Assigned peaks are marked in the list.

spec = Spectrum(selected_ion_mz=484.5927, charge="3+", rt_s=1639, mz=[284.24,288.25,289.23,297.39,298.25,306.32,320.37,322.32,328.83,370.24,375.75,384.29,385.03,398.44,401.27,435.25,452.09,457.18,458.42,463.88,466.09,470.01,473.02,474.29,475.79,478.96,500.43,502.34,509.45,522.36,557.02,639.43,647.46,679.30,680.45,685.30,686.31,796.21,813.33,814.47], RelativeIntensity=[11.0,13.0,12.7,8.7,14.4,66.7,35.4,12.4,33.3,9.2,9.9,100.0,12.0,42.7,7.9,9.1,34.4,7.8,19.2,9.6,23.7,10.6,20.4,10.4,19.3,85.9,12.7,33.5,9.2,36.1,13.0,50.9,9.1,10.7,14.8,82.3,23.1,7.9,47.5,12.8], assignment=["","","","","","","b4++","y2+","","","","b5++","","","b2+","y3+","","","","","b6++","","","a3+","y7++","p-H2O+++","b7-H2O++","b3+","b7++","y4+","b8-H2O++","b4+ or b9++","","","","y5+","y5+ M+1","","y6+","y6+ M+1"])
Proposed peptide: [+229.1629]-GNTHQYSIFR
Est. probability: 0.99
Modified residues: a TMT 6/10/11-plex tag on the N-terminus
Formula: C62[13C]4H99N18[15N]O18
Error: +2.9 ppm
Cleavages seen: 7 of 9
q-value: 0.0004
Protein: Inactive pancreatic lipase-related protein 1 (PNLIPRP1, P54315)
Position in protein: 382-391
Organism: Homo sapiens
Order not fixed by the main ion series: G1-N2, F9-R10

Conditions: The sample under study is from Homo sapiens. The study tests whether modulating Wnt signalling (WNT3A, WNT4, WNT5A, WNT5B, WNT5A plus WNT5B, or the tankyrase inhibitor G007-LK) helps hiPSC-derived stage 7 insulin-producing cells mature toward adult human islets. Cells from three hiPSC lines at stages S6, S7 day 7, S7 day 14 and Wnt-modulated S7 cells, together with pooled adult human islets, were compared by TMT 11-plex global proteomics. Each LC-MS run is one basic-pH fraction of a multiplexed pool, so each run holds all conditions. Recorded for this sample: run type: fraction series; material: hiPSC-derived pancreatic endocrine cells and adult pancreatic islets (mixed in TMT pool); extract: basic pH reversed-phase peptide fraction. Proteolytic enzyme: trypsin. These are CID spectra acquired on Orbitrap Fusion. The fragment scans are low resolution (about ±0.5 m/z).